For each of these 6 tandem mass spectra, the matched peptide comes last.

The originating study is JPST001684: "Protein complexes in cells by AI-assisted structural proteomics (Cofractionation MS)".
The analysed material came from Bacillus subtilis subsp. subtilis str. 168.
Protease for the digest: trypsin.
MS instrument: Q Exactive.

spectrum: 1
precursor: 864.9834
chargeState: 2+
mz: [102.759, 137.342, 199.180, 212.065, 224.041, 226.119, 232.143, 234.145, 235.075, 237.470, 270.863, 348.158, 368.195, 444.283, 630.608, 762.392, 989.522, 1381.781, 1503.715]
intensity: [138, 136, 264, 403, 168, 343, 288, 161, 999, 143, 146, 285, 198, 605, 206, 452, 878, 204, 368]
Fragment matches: y2 +SK at 234.145; y4 +PL at 444.283; b2 +SM(ox) at 235.075; b3 +L at 348.158; internal PQAA at 368.195
Leading candidate: SM(ox)LPQAATTAIALPLSK
ID confidence: 0.90
Also possible: nothing close
Modifications: oxidation on M2 | Chemical formula: C76H133N19O24S | Order not shown by the fragments: S1-M2, P4-L13, P14-L15, S16-K17

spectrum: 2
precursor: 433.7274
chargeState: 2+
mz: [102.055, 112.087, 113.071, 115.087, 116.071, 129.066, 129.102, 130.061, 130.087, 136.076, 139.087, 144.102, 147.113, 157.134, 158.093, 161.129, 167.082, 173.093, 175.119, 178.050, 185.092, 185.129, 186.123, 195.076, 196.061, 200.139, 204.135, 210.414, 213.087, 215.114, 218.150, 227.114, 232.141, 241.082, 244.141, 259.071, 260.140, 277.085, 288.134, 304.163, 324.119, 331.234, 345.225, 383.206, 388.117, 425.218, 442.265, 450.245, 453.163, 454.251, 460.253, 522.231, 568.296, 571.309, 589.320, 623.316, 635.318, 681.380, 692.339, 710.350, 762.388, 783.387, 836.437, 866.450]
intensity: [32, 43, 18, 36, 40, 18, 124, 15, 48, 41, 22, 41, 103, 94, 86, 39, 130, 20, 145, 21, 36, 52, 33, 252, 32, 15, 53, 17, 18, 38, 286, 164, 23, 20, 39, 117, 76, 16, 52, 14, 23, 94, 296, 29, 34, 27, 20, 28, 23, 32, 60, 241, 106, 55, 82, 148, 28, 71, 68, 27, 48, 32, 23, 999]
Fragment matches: y1 +R at 175.119; y2 +G at 232.141; y3 +L at 345.225; y4 +D at 460.253; y5 +Y at 623.316; b2 +SR at 244.141; b4 +YD at 522.231; b5 +L at 635.318; b6 +G at 692.339; y1-NH3 at 158.093; y2-NH3 at 215.114; y6-NH3 at 762.388; b2-NH3 at 227.114; precursor-NH3++ at 425.218; precursor at 866.450; imm(R-NH3) at 112.087; imm(Y) at 136.076
Leading candidate: SRYDLGR
ID confidence: 0.99
Also possible: nothing close
Modifications: none | Chemical formula: C36H59N13O12 | Order not shown by the fragments: S1-R2

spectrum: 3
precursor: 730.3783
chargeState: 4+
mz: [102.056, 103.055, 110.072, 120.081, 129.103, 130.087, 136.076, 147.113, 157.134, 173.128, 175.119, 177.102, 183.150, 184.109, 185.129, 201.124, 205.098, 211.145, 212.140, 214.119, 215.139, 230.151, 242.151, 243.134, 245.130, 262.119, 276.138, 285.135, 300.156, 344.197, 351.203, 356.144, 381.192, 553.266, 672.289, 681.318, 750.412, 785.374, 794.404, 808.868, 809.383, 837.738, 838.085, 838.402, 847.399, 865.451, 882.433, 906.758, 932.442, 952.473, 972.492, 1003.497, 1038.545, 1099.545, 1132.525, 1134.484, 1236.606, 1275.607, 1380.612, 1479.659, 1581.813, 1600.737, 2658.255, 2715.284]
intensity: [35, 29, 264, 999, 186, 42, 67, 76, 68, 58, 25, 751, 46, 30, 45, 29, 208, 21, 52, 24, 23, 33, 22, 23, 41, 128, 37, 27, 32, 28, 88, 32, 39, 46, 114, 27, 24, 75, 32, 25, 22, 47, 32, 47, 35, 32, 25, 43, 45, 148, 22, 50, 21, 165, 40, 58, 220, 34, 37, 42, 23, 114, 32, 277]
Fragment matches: y1 +R at 175.119; y5 at 672.289; y6 +I at 785.374; y7 +F at 932.442; y9 +EA at 1132.525; y13 at 1600.737; b2 +M[+15.9949]K at 276.138; b2-CH4SO at 212.140; internal IGE at 300.156; internal PFV at 344.197; internal PEE at 356.144; imm(E) at 102.056; imm(H) at 110.072; imm(F) at 120.081
Leading candidate: M[+15.9949]KPFVFITKPIPEEIEAFIGEHC[+71.0371]R
ID confidence: 0.90
Also possible: nothing close

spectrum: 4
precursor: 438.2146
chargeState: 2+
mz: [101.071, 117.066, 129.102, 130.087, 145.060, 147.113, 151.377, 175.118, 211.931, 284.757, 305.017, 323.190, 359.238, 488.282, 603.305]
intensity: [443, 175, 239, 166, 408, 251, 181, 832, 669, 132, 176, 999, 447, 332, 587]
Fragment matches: y1 +R at 175.118; y3 +AI at 359.238; y4 +E at 488.282; y5 +D at 603.305; b2 +SG at 145.060; a2 at 117.066; imm(Q) at 101.071
Leading candidate: SGQDEAIR
ID confidence: 0.99
Also possible: nothing close
Modifications: none | Chemical formula: C34H58N12O15 | Order not shown by the fragments: S1-G2, A6-I7

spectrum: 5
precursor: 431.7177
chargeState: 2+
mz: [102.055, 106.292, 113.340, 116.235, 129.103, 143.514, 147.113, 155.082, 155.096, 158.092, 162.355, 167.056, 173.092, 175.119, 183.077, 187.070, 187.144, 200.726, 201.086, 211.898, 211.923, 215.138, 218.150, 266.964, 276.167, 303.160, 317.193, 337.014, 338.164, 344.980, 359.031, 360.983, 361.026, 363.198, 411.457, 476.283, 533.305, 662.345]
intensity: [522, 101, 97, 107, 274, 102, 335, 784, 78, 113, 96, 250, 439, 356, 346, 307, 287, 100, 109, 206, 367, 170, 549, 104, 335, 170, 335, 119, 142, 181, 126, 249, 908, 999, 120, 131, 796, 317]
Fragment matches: y1 +R at 175.119; y2 +T at 276.167; y3 +S at 363.198; y4 +L at 476.283; y5 +G at 533.305; y6 +E at 662.345; b2 +EA at 201.086; y1-NH3 at 158.092; b2-H2O at 183.077; a1 at 102.055; a2 at 173.092; internal EG at 187.070
Leading candidate: EAEGLSTR
ID confidence: 0.99
Also possible: nothing close
Modifications: none | Chemical formula: C34H59N11O15 | Order not shown by the fragments: E1-A2

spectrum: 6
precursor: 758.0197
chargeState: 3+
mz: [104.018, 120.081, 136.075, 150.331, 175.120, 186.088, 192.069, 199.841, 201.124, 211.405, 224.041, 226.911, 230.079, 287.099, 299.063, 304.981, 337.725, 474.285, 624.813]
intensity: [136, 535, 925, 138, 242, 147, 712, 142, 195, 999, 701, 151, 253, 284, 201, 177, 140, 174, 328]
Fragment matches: y1 +R at 175.120; y3 +LW at 474.285; y9++ at 624.813; b2 +DN at 230.079; b3 +G at 287.099; internal GQ at 186.088; internal IS at 201.124; imm(F) at 120.081; imm(Y) at 136.075
Leading candidate: DNGQFISFDPNYREDLWR
ID confidence: 0.90
Also possible: nothing close
Modifications: none | Chemical formula: C102H142N28O32 | Order not shown by the fragments: D1-N2, Q4-D9, P10-D15, L16-W17